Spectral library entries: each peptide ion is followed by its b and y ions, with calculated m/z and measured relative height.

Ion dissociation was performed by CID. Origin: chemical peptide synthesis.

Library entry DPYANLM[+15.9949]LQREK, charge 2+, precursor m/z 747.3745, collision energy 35
213.087 1 <b2>
276.155 1 <y2>
376.150 2 <b3>
432.257 2 <y3>
447.187 2 <b4>
467.263 1 <y7(2+)>
524.284 1 <y8(2+)>
559.803 2 <y9(2+)>
560.315 4 <y4>
561.230 2 <b5>
609.800 4 <b10(2+)>
641.335 5 <y10(2+)>
673.399 3 <y5>
674.314 5 <b6>
674.322 5 <b11(2+)>
689.861 100 <y11(2+)>
820.435 2 <y6>
821.350 2 <b7>
933.519 2 <y7>
934.434 2 <b8>
1047.562 3 <y8>
1062.492 1 <b9>
1118.599 2 <y9>
1218.594 1 <b10>
1281.662 1 <y10>
1347.636 1 <b11>
1378.715 1 <y11>

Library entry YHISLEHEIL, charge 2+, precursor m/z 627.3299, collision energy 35
245.186 4 <y2>
301.130 40 <b2>
320.669 1 <y5(2+)>
374.229 1 <y3>
377.211 1 <y6(2+)>
414.214 23 <b3>
440.719 4 <b7(2+)>
477.269 1 <y8(2+)>
501.246 3 <b4>
505.241 97 <b8(2+)>
511.287 5 <y4>
545.798 9 <y9(2+)>
561.783 100 <b9(2+)>
614.330 4 <b5>
640.330 2 <y5>
743.372 6 <b6>
753.414 3 <y6>
840.446 22 <y7>
880.431 5 <b7>
953.530 33 <y8>
1009.474 12 <b8>
1122.558 3 <b9>

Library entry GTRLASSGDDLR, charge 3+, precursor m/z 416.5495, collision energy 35
158.092 1 <b3(2+)>
159.076 2 <b2>
175.119 9 <y1>
202.119 1 <y3(2+)>
214.634 1 <b4(2+)>
250.153 16 <b5(2+)>
259.632 6 <y4(2+)>
288.143 100 <y5(2+)>
288.203 100 <y2>
293.669 16 <b6(2+)>
315.178 5 <b3>
331.659 66 <y6(2+)>
337.185 33 <b7(2+)>
365.696 26 <b8(2+)>
375.175 39 <y7(2+)>
403.230 27 <y3>
410.693 27 <y8(2+)>
423.209 5 <b9(2+)>
428.262 6 <b4>
467.235 2 <y9(2+)>
480.723 29 <b10(2+)>
499.299 43 <b5>
518.257 51 <y4>
537.265 5 <b11(2+)>
545.286 14 <y10(2+)>
575.278 85 <y5>
586.331 33 <b6>
662.310 18 <y6>
673.363 15 <b7>
730.384 1 <b8>
749.342 10 <y7>
820.380 1 <y8>
845.411 1 <b9>
960.438 1 <b10>

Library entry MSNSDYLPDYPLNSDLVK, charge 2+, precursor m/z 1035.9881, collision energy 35
333.123 1 <b3>
359.265 1 <y3>
420.155 1 <b4>
474.292 1 <y4>
535.182 3 <b5>
561.324 2 <y5>
582.301 1 <y10(2+)>
675.367 1 <y6>
687.369 1 <y12(2+)>
698.245 4 <b6>
788.451 1 <y7>
811.329 27 <b7>
869.930 1 <y15(2+)>
885.504 24 <y8>
908.382 1 <b8>
926.952 1 <y16(2+)>
970.468 1 <y17(2+)>
1023.409 2 <b9>
1048.567 6 <y9>
1163.594 2 <y10>
1186.472 11 <b10>
1260.647 100 <y11>
1283.525 1 <b11>
1373.731 13 <y12>
1396.609 2 <b12>
1510.652 1 <b13>
1536.794 3 <y13>
1597.684 1 <b14>
1651.821 1 <y14>
1712.711 1 <b15>
1738.853 1 <y15>
1825.795 1 <b16>
1924.863 2 <b17>

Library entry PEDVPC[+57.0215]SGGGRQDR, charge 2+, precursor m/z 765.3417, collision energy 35
227.103 1 <b2>
290.146 1 <y2>
342.130 8 <b3>
373.189 1 <y7(2+)>
416.705 1 <y8(2+)>
418.204 2 <y3>
441.198 4 <b4>
496.720 2 <y9(2+)>
538.251 1 <b5>
545.246 22 <y10(2+)>
574.306 1 <y4>
594.781 100 <y11(2+)>
620.772 1 <b12(2+)>
631.327 1 <y5>
652.294 31 <y12(2+)>
678.286 1 <b13(2+)>
688.349 1 <y6>
698.281 1 <b6>
716.815 3 <y13(2+)>
745.370 1 <y7>
785.313 1 <b7>
832.402 1 <y8>
842.335 1 <b8>
899.356 1 <b9>
956.378 1 <b10>
992.433 1 <y9>
1089.485 2 <y10>
1112.479 2 <b11>
1188.554 1 <y11>
1240.537 1 <b12>
1303.581 1 <y12>
1355.564 22 <b13>
1432.623 1 <y13>

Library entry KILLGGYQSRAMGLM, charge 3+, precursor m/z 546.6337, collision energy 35
242.186 1 <b2>
263.142 1 <y2>
263.192 1 <b5(2+)>
320.164 3 <y3>
355.270 1 <b3>
373.234 1 <b7(2+)>
383.191 1 <y7(2+)>
437.263 2 <b8(2+)>
451.204 1 <y4>
468.354 1 <b4>
480.779 1 <b9(2+)>
522.241 2 <y5>
525.376 1 <b5>
528.752 2 <y9(2+)>
557.263 1 <y10(2+)>
558.830 2 <b10(2+)>
582.397 1 <b6>
585.773 1 <y11(2+)>
594.348 5 <b11(2+)>
642.315 1 <y12(2+)>
659.869 28 <b12(2+)>
678.343 1 <y6>
688.379 14 <b13(2+)>
744.921 100 <b14(2+)>
745.461 100 <b7>
755.399 1 <y14(2+)>
765.375 2 <y7>
873.519 1 <b8>
893.433 1 <y8>
960.551 1 <b9>
1170.539 1 <y11>

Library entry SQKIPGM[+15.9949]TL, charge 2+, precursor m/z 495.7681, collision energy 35
277.668 1 <b5(2+)>
379.697 2 <b7(2+)>
380.185 2 <y3>
388.223 1 <y7(2+)>
430.221 48 <b8(2+)>
457.277 100 <b4>
534.259 100 <y5>
554.330 5 <b5>
611.351 2 <b6>
647.343 17 <y6>
758.387 23 <b7>
775.438 53 <y7>
859.434 4 <b8>
903.497 1 <y8>

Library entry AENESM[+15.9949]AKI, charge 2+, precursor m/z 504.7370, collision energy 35
201.087 35 <b2>
239.638 1 <y4(2+)>
260.197 17 <y2>
283.154 1 <y5(2+)>
315.130 7 <b3>
331.234 14 <y3>
404.697 25 <y7(2+)>
439.190 67 <b8(2+)>
444.173 20 <b4>
469.218 10 <y8(2+)>
478.269 12 <y4>
531.205 5 <b5>
565.301 43 <y5>
678.240 15 <b6>
694.344 22 <y6>
749.277 40 <b7>
808.387 100 <y7>
877.372 35 <b8>
937.430 1 <y8>

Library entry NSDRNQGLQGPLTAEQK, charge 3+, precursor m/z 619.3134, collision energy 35
202.082 3 <b2>
237.109 1 <b4(2+)>
275.171 5 <y2>
288.653 1 <y5(2+)>
294.130 1 <b5(2+)>
317.109 1 <b3>
345.195 1 <y6(2+)>
358.160 3 <b6(2+)>
386.670 9 <b7(2+)>
393.721 31 <y7(2+)>
404.214 9 <y3>
422.232 30 <y8(2+)>
443.212 28 <b8(2+)>
473.210 3 <b4>
475.251 25 <y4>
486.261 36 <y9(2+)>
507.242 64 <b9(2+)>
535.752 40 <b10(2+)>
542.803 5 <y10(2+)>
571.314 9 <y11(2+)>
576.299 24 <y5>
584.279 4 <b11(2+)>
587.253 8 <b5>
635.344 1 <y12(2+)>
640.821 8 <b12(2+)>
689.383 4 <y6>
691.345 13 <b13(2+)>
692.365 3 <y13(2+)>
715.312 9 <b6>
726.863 8 <b14(2+)>
770.416 5 <y14(2+)>
772.333 11 <b7>
786.436 61 <y7>
791.384 12 <b15(2+)>
827.929 22 <y15(2+)>
843.457 100 <y8>
855.414 10 <b16(2+)>
871.445 4 <y16(2+)>
885.417 28 <b8>
971.516 49 <y9>
1013.476 17 <b9>
1070.497 11 <b10>
1084.600 1 <y10>
1141.621 2 <y11>
1280.634 1 <b12>

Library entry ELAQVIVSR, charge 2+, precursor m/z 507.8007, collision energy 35
175.119 4 <y1>
237.655 1 <y4(2+)>
243.134 7 <b2>
262.151 54 <y2>
287.190 1 <y5(2+)>
314.171 4 <b3>
351.219 8 <y6(2+)>
361.219 85 <y3>
386.737 12 <y7(2+)>
442.230 5 <b4>
443.279 3 <y8(2+)>
474.303 100 <y4>
541.298 12 <b5>
573.372 62 <y5>
654.382 9 <b6>
701.430 15 <y6>
753.451 6 <b7>
772.468 24 <y7>
840.483 2 <b8>
885.552 1 <y8>

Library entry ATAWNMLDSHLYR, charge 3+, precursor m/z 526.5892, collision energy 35
173.092 3 <b2>
175.119 1 <y1>
226.137 3 <y3(2+)>
244.129 1 <b3>
294.666 1 <y4(2+)>
338.182 3 <y2>
395.696 4 <y6(2+)>
430.208 2 <b4>
451.266 1 <y3>
452.238 4 <y7(2+)>
517.758 5 <y8(2+)>
544.251 1 <b5>
564.251 1 <b10(2+)>
574.779 18 <y9(2+)>
588.325 1 <y4>
667.819 36 <y10(2+)>
675.292 2 <b6>
675.357 2 <y5>
702.324 1 <b12(2+)>
703.338 100 <y11(2+)>
753.862 3 <y12(2+)>
788.376 1 <b7>
790.384 1 <y6>
903.403 1 <b8>
903.468 1 <y7>
1034.509 1 <y8>
1127.494 1 <b10>

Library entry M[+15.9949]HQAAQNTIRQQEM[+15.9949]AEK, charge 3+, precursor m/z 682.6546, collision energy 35
242.602 1 <b4(2+)>
276.155 2 <y2>
285.102 22 <b2>
312.139 1 <y5(2+)>
347.193 2 <y3>
376.168 1 <y6(2+)>
399.172 1 <b7(2+)>
413.160 9 <b3>
449.695 1 <b8(2+)>
484.197 5 <b4>
494.228 3 <y4>
506.237 1 <b9(2+)>
555.234 3 <b5>
574.790 2 <y9(2+)>
584.288 2 <b10(2+)>
623.271 2 <y5>
625.314 4 <y10(2+)>
648.317 3 <b11(2+)>
683.293 1 <b6>
712.347 4 <b12(2+)>
746.365 10 <y12(2+)>
751.329 2 <y6>
776.868 7 <b13(2+)>
781.883 21 <y13(2+)>
797.336 1 <b7>
817.402 63 <y14(2+)>
850.386 14 <b14(2+)>
879.388 1 <y7>
881.431 100 <y15(2+)>
885.904 6 <b15(2+)>
898.384 2 <b8>
950.425 15 <b16(2+)>
1011.468 2 <b9>
1035.489 1 <y8>
1167.569 1 <b10>
1249.620 1 <y10>
1363.663 1 <y11>
1423.686 1 <b12>
1552.729 1 <b13>
1633.796 1 <y14>

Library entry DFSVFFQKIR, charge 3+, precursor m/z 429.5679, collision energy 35
175.119 2 <y1>
208.653 1 <y3(2+)>
263.103 13 <b2>
288.203 2 <y2>
346.216 2 <y5(2+)>
350.135 3 <b3>
416.298 1 <y3>
449.203 1 <b4>
469.285 11 <y7(2+)>
500.250 1 <b8(2+)>
512.801 100 <y8(2+)>
544.357 2 <y4>
556.792 1 <b9(2+)>
586.335 2 <y9(2+)>
596.271 1 <b5>
691.425 1 <y5>
743.340 1 <b6>
999.493 1 <b8>